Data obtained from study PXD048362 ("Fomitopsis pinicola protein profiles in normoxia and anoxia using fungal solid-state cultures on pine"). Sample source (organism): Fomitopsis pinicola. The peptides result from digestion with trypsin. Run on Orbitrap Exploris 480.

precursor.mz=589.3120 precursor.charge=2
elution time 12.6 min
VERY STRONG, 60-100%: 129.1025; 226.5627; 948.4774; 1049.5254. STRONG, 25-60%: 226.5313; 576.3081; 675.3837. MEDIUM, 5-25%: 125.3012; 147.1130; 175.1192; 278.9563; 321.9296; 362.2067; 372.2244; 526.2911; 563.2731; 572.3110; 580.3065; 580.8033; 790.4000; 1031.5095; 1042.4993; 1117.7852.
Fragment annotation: y1 +R = 175.1192; y5 = 576.3081; y6 +V = 675.3837; y7 +D = 790.4000; y9 +GT = 948.4774; y10 +T = 1049.5254; y10-H2O = 1031.5095; precursor-H2O^2 = 580.3065; precursor-NH3^2 = 580.8033
Match: KTGTDVSSNLR, 99%
Modified residues: none; Calculated mass: 1176.6099 Da; Matched intensity: 48%; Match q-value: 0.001; Order not fixed by the main ion series: G3-T4, S7-L10